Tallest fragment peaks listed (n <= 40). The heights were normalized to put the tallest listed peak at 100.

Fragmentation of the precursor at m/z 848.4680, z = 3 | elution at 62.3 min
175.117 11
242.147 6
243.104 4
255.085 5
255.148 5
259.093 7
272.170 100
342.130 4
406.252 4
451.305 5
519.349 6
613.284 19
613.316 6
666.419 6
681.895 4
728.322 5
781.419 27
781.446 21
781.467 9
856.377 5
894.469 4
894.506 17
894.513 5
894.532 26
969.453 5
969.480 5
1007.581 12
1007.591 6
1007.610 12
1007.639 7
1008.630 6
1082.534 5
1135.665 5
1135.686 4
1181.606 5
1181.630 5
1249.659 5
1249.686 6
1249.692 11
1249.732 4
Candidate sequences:
1. [iTRAQ8plex]-TLFDLLQNIVLIQDPEDPR (confidence 99%)
Mods: an iTRAQ 8-plex tag on the N-terminus | Formula: C108[13C]7H187N28[15N]O35 | Backbone bonds with an ion: 15 of 18 | Observed mass: 2542.382 Da | Order not fixed by the main ion series: T1-L2, P15-D17
Ion assignments: 175.117 y_1+, 242.147 internal-LQ, 255.148 y_2-NH3+, 272.170 y_2+, 342.130 internal-DPE, 519.349 b_2+, 613.284 y_5+, 666.419 b_3+, 728.322 y_6+, 781.446 b_4+, 856.377 y_7+, 894.532 b_5+, 969.453 y_8+, 1007.610 b_6+, 1082.534 y_9+, 1135.665 b_7+, 1181.606 y_10+, 1249.692 b_8+

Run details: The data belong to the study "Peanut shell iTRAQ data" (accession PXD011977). The sample was taken from Arachis hypogaea. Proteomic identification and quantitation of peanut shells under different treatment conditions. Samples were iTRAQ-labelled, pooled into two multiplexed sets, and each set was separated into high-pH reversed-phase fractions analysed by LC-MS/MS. Recorded for this sample: run type: fraction series; material: shell; extract: high-pH reversed-phase peptide fraction; itraq channels: mixed treatment conditions. Cleaved with trypsin. The mass spectrometer used for acquisition was TripleTOF 5600.